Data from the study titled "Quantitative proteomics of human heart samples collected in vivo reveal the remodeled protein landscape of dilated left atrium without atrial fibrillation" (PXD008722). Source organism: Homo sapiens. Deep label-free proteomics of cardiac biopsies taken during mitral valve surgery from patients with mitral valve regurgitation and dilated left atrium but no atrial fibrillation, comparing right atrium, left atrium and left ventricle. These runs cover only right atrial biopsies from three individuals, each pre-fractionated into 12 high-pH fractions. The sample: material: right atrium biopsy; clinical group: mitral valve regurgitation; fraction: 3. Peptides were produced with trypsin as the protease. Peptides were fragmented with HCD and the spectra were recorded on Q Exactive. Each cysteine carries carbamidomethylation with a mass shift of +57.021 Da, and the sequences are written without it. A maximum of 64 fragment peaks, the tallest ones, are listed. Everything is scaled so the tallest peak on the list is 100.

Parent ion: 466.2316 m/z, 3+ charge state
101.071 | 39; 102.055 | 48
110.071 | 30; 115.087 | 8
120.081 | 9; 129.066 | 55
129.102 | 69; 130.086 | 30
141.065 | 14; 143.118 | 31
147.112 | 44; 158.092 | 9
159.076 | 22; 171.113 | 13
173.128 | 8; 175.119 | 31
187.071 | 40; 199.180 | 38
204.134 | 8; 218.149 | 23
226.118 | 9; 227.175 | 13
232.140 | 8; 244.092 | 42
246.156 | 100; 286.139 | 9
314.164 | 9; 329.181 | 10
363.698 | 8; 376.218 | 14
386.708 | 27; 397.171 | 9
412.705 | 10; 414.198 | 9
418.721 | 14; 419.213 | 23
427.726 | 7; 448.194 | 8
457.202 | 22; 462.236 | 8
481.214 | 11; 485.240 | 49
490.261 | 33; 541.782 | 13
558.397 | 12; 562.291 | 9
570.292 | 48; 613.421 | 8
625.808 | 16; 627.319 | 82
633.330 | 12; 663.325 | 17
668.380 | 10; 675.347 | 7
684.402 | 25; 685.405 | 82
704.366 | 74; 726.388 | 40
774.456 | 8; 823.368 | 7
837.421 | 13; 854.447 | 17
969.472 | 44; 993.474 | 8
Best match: AGEGLDQVHNSAAK
Probability: 99%
Modified residues: none
Error: -0.9 ppm
Bond coverage: 12 of 13
Protein: Carotenoid-cleaving dioxygenase, mitochondrial (BCO2, Q9BYV7)
Residues: 392-405
Protein's organism: Homo sapiens
Measured neutral mass: 1395.673 Da
Order taken from the database: S11-A12
Identified fragments: a_2+ 101.071 | Imm-E 102.055 | Imm-H 110.071 | b_2+ 129.066 | y_1-H2O+ 129.102 | y_1-NH3+ 130.086 | int SA-H2O 141.065 | int GL-CO 143.118 | y_1+ 147.112 | int SA 159.076 | int GL 171.113 | int GE 187.071 | y_2+ 218.149 | int DQ 244.092 | int GLD 286.139 | y_6++ 314.164 | y_7++ 363.698 | y_4+ 376.218 | int GLDQ 414.198 | y_8-H2O++ 418.721 | y_8-NH3++ 419.213 | y_8++ 427.726 | y_9++ 485.240 | y_5+ 490.261 | y_10++ 541.782 | y_11++ 570.292 | y_12-H2O++ 625.808 | y_6+ 627.319 | y_13++ 663.325 | y_7+ 726.388 | y_8-NH3+ 837.421 | y_8+ 854.447 | y_9+ 969.472